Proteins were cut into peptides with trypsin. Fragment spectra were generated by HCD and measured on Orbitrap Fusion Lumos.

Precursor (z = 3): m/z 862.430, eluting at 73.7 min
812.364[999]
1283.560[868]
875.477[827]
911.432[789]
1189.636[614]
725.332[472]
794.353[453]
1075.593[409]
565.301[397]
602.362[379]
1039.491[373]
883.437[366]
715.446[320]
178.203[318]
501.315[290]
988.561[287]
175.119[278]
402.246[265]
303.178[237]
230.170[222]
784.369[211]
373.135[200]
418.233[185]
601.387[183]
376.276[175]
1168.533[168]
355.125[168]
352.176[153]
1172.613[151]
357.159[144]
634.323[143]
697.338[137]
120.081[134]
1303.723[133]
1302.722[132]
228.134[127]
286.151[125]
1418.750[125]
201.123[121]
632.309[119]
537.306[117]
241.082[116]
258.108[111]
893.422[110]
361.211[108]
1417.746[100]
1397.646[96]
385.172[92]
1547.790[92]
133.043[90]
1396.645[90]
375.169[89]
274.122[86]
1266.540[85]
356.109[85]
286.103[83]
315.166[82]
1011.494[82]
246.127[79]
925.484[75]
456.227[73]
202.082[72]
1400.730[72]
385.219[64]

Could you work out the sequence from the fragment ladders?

The precursor has m/z 862.430 and charge 3+, which gives a neutral mass of 2584.268 Da.

In the y series, reading runs from the C-terminus and begins at water plus a proton (19.018):
y1 175.119: +156.101 = R
y2 303.178: +128.059 = Q
y3 402.246: +99.068 = V
y4 501.315: +99.069 = V
y5 602.362: +101.047 = T
y6 715.446: +113.084 = L/I
y7 875.477: +160.031 = C(+57.02)
y8 988.561: +113.084 = L/I
y9 1075.593: +87.032 = S
y10 1189.636: +114.043 = N
y11 1302.722: +113.086 = L/I
y12 1417.746: +115.024 = D
Interval from the last y ion to the full peptide (MH+): 1167.53 = a gap of unknown composition

b ions read from the N-terminal end; the starting point is a proton (1.007):
b1 361.211: +360.204 = M with the terminal +229.16
b2 418.233: +57.022 = G
b3 565.301: +147.068 = F
b4 725.332: +160.031 = C(+57.02)
b5 812.364: +87.032 = S
b6 911.432: +99.068 = V
b7 1039.491: +128.059 = Q
b8 1168.533: +129.042 = E
b9 1283.560: +115.027 = D
b10 1396.645: +113.085 = L/I

Answer: the peptide is [TMT6plex]-MGFC[Carbamidomethyl]SVQEDINSLC[Carbamidomethyl]LTVVQR, with calculated mass 2584.265 Da. Caveat: nothing in these steps tells L from I.

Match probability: 99%
Peak labels:
imm F 120.08
imm C(cam) 133.04
y1 175.12
internal-SL 201.12
internal-NS 202.08
internal-VQ 228.13
intact tag 230.17
internal-LC[Carbamidomethyl]-CO 246.13
internal-QE 258.11
internal-LC[Carbamidomethyl] 274.12
y2-NH3 286.15
y2 303.18
internal-SVQ 315.17
internal-QED-H2O 355.13
internal-C[Carbamidomethyl]LT-H2O 357.16
b1 361.21
internal-QED 373.14
internal-C[Carbamidomethyl]LT 375.17
y3-NH3 385.22
y3 402.25
b2 418.23
y4 501.32
a3 537.31
b3 565.30
y5 602.36
a4 697.34
y6 715.45
b4 725.33
a5 784.37
b5-H2O 794.35
b5 812.36
y7 875.48
a6 883.44
b6-H2O 893.42
b6 911.43
y8 988.56
a7 1011.49
b7 1039.49
y9 1075.59
b8 1168.53
y10-NH3 1172.61
y10 1189.64
b9-NH3 1266.54
b9 1283.56
y11 1302.72
y11 13C 1303.72
b10 1396.65
b10 13C 1397.65
y12-NH3 1400.73
y12 1417.75
y12 13C 1418.75